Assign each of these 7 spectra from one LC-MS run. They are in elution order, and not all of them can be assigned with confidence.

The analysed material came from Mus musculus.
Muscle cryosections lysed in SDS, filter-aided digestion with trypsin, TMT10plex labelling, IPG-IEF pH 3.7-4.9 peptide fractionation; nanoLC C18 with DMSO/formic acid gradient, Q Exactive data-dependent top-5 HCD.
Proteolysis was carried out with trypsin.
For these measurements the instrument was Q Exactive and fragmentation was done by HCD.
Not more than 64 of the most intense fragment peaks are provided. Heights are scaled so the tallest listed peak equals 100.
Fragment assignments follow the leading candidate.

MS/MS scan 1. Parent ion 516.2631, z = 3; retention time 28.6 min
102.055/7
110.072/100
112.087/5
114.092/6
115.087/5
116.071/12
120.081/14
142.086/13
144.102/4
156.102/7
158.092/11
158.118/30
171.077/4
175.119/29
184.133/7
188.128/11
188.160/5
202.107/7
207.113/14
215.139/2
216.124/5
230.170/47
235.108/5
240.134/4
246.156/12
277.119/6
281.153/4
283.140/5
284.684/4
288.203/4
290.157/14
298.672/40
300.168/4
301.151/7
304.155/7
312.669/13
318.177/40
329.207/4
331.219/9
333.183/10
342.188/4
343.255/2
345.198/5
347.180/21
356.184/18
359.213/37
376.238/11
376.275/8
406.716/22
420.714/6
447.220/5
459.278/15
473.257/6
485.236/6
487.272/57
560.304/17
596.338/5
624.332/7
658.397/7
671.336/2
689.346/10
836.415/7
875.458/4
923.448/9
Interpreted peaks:
  175.119 y1+ +R
  318.177 y2+ +E(me)
  447.220 y3+ +E
  560.304 y4+ +L
  689.346 y5+ +E
  836.415 y6+ +F
  923.448 y7+ +S
  359.213 b1+ +(tmt)-E
  487.272 b2+ +Q
  624.332 b3+ +H
  312.669 b3++
  356.184 b4++ +S
  158.092 y1-NH3+
  300.168 y2-H2O+
  301.151 y2-NH3+
  671.336 y5-H2O+
  304.155 b3-NH3++
  347.180 b4-H2O++
  420.714 b5-H2O++
  485.236 b6-H2O++
  331.219 a1+
  459.278 a2+
  596.338 a3+
  207.113 int(SF-CO)
  235.108 int(SF)
  277.119 int(FE)
  102.055 imm. E
  110.072 imm. H
  112.087 imm. R-NH3
  120.081 imm. F
  230.170 whole tag
Candidate: (tmt)-EQHSFELEE(me)R [0.90]
Error: +3.1 ppm
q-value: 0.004
From protein: Atlastin-3 (Atl3, Q91YH5)

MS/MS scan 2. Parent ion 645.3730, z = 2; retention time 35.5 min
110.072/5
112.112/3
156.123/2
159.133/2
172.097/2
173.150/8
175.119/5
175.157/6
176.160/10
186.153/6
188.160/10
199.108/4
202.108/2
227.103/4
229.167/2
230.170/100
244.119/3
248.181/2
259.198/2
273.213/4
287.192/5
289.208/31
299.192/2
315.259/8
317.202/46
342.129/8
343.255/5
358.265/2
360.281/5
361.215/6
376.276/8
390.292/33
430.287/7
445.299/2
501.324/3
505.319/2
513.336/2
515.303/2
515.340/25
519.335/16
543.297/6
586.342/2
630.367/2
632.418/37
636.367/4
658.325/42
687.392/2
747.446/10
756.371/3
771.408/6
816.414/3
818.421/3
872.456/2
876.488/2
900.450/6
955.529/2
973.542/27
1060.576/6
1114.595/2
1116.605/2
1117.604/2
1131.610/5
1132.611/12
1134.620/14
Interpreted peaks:
  376.276 y1+ +K(tmt)
  519.335 y2+ +E(me)
  632.418 y3+ +L
  747.446 y4+ +D
  876.488 y5+ +E
  973.542 y6+ +P
  317.202 b1+ +(tmt)-S
  543.297 b3+ +PE
  658.325 b4+ +D
  771.408 b5+ +L
  358.265 y1-H2O+
  501.324 y2-H2O+
  955.529 y6-H2O+
  289.208 a1+
  515.303 a3+
  636.367 parent-H2O++
  199.108 int(PE-CO)
  227.103 int(PE)
  342.129 int(PED)
  230.170 whole tag
Candidate: (tmt)-SPEDLE(me)K(tmt) [0.90]
Error: +2.6 ppm
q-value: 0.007

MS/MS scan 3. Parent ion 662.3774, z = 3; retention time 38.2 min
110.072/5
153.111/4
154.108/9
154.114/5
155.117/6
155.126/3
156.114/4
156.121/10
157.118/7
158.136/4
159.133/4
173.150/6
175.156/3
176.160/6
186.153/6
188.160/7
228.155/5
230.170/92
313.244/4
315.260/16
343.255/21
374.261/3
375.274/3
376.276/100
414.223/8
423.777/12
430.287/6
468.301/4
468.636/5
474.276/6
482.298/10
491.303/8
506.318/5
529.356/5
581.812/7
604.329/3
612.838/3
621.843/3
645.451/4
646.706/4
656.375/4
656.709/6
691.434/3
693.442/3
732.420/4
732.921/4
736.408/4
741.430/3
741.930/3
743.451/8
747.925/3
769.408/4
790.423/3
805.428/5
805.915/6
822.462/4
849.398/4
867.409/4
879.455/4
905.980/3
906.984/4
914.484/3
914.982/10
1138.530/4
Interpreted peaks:
  376.276 y1+ +K(tmt)
  491.303 y2+ +D
  621.843 y6++
  343.255 b1+ +(tmt)-L
  430.287 b2+ +S
  529.356 b3+ +V
  743.451 b5+ +VD
  805.428 b10++
  474.276 y2-NH3+
  612.838 y6-H2O++
  315.260 a1+
  656.375 parent-H2O+++
  656.709 parent-NH3+++
  230.170 whole tag
Candidate: (tmt)-LSVVDQEK(tmt)VDK(tmt), carrying a calcium ion in place of two protons (+37.947 Da) at an undetermined site [0.90]
From protein: Beta-enolase (Eno3, P21550)

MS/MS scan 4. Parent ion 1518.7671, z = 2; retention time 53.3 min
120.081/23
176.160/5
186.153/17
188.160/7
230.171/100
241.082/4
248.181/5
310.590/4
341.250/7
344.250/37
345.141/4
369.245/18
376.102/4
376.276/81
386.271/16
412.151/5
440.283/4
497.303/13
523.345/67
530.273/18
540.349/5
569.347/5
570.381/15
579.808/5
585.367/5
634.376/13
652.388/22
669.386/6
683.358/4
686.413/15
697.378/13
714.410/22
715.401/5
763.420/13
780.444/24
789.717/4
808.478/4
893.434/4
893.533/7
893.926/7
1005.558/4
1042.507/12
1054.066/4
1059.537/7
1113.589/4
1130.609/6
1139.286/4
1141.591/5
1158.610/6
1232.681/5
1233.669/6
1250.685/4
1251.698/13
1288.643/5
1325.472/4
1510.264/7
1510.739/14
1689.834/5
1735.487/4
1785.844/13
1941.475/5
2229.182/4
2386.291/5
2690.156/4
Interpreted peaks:
  376.276 y1+ +K(tmt)
  523.345 y2+ +F
  652.388 y3+ +E
  780.444 y4+ +Q
  893.533 y5+ +I
  1250.685 y8+ +QTQ
  386.271 b1+ +(tmt)-R
  585.367 b4+ +AGA
  714.410 b5+ +E
  1059.537 b9+
  1158.610 b10+ +V
  1785.844 b15+
  893.434 b15++
  634.376 y3-H2O+
  763.420 y4-NH3+
  1232.681 y8-H2O+
  1233.669 y8-NH3+
  440.283 b2-NH3+
  497.303 b3-NH3+
  697.378 b5-NH3+
  1042.507 b9-NH3+
  1141.591 b10-NH3+
  1288.643 b11-NH3+
  686.413 a5+
  1130.609 a10+
  345.141 int(DQT)
  120.081 imm. F
  230.171 whole tag
  1251.698 y8+ iso1
Candidate: (tmt)-RAGAEGSSNVFSMFDQTQIQEFK(tmt) picked at isotope +1 [0.95]
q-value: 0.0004
From protein: Myosin regulatory light chain 11 (Myl11, P97457)

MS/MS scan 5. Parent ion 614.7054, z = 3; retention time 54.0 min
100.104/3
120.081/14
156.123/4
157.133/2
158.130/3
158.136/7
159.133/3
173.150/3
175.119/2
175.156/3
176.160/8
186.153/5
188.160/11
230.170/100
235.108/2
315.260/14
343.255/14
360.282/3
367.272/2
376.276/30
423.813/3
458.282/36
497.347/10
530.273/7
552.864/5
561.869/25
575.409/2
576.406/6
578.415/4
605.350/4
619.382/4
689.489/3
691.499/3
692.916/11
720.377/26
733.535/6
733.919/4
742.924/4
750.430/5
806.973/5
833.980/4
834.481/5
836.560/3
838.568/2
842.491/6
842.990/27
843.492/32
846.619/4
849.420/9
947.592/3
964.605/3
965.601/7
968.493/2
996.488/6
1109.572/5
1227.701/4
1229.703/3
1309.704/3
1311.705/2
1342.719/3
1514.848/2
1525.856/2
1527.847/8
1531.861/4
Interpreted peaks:
  376.276 y1+ +K(tmt)
  733.535 y2+ +K(tmt)
  367.272 y2++
  846.619 y3+ +I
  423.813 y3++
  497.347 y4++ +F
  849.420 b5+
  996.488 b6+ +F
  1109.572 b7+ +I
  733.919 b8++ +K(tmt)
  968.493 a6+
  120.081 imm. F
  230.170 whole tag
Candidate: (tmt)-GPT(ph)QRFIK(tmt)K(tmt) [0.95]
Error: +2.5 ppm
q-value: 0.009

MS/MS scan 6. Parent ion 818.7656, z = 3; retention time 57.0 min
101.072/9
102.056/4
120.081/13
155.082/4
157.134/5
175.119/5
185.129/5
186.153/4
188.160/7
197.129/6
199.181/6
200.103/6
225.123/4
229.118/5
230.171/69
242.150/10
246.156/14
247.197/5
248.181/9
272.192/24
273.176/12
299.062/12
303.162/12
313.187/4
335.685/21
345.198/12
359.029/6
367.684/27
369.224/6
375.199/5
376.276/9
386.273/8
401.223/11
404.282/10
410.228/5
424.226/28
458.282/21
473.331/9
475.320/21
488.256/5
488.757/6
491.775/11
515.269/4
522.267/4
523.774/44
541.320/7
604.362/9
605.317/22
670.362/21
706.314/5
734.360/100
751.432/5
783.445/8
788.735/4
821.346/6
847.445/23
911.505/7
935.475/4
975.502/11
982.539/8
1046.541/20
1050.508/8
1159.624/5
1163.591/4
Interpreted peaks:
  376.276 y1+ +K(tmt)
  458.282 b2+ +(tmt)-LD
  605.317 b3+ +M(ox)
  734.360 b4+ +E
  847.445 b5+ +L
  541.320 b3-CH4SO+
  670.362 b4-CH4SO+
  783.445 b5-CH4SO+
  101.072 imm. Q
  102.056 imm. E
  120.081 imm. F
  230.171 whole tag
Candidate: (tmt)-LDM(ox)ELRNVQDNLEDFK(tmt) picked at isotope +1 [0.50]

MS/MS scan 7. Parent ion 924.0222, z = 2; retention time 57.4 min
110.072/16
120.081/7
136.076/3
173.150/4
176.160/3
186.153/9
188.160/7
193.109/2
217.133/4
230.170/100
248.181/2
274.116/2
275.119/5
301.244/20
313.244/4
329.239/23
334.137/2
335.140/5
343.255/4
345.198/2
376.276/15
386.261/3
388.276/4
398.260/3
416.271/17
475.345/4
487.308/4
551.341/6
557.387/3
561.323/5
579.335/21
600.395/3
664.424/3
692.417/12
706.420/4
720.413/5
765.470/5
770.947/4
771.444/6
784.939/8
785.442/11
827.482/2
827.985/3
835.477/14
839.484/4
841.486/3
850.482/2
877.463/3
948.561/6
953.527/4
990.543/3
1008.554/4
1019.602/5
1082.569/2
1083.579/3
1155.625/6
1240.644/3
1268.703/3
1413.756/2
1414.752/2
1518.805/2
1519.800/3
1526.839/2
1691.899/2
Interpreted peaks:
  765.470 y4+
  1008.554 y6+ +NE
  1155.625 y7+ +F
  1268.703 y8+ +I
  1518.805 y10+ +SY
  329.239 b1+ +(tmt)-V
  416.271 b2+ +S
  579.335 b3+ +Y
  692.417 b4+ +I
  839.484 b5+ +F
  953.527 b6+ +N
  1082.569 b7+ +E
  720.413 b8++ +K(tmt)
  784.939 b9++ +E
  841.486 b10++ +I
  990.543 y6-H2O+
  1413.756 y9-H2O+
  1414.752 y9-NH3+
  398.260 b2-H2O+
  561.323 b3-H2O+
  301.244 a1+
  388.276 a2+
  551.341 a3+
  664.424 a4+
  600.395 int(K(tmt)EI)
  120.081 imm. F
  136.076 imm. Y
  230.170 whole tag
  785.442 b9++ iso1
  1519.800 y10+ iso1
Candidate: (tmt)-VSYIFNEK(tmt)EIF [0.99]
Error: +0.9 ppm
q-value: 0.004
From protein: Myomesin-1 (Myom1, Q62234)
Termini: one end was not made by the enzyme